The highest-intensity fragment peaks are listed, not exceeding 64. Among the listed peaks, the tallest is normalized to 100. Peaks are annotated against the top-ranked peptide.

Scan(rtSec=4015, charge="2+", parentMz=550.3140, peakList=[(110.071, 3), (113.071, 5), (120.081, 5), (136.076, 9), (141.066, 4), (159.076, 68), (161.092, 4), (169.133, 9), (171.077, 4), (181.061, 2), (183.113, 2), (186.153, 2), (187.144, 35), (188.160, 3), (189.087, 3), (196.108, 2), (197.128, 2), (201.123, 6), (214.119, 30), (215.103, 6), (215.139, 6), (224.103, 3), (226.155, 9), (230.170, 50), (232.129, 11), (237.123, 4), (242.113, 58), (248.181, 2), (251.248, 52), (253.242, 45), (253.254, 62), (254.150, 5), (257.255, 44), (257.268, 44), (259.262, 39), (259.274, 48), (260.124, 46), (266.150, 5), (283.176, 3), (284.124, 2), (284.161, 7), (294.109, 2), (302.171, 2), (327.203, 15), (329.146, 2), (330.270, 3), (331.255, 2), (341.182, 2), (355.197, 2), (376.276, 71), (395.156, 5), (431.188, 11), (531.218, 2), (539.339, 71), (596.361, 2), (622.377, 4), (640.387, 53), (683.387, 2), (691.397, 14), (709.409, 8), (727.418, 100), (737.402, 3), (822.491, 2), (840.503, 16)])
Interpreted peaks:
ion	m/z
y4	727.418
y1	376.276
y2	539.339
b2	159.076
b3-H2O	242.113
y3	640.387
cleaved tag	230.170
b3	260.124
int TL-CO	187.144
y5	840.503
a3	232.129
imm. Y	136.076
y4-H2O	709.409
int TLS-H2O	284.161
int TL	215.139
int LS	201.123
y3-H2O	622.377
int ST-CO	161.092
int ST-H2O	171.077
b2-H2O	141.066
int ST	189.087
b4-H2O	355.197
int LS-H2O	183.113
int TL-H2O	197.128
int TLS	302.171
y5-H2O	822.491
Proposed peptide: TGTLSTYK[+229.1629] [0.99]
Formula: C46[13C]4H83N10[15N]O16
Theoretical neutral mass: 1098.6124 Da
Share of listed intensity explained: 56%
Cleavages seen: 6 of 7
Neutral mass: 1098.613 Da
Order taken from the database: T1-G2

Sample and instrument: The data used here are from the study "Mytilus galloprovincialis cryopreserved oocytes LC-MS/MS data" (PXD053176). Organism: Mytilus galloprovincialis. Conditions of this sample: material: oocytes; multiplexed conditions: seawater control, DMSO 1.5 M, ethylene glycol 1.5 M, each cryoprotectant with flash freezing or monitored slow freezing; fraction: 3. The peptides come from proteins digested with trypsin. Measured on LTQ Orbitrap Elite.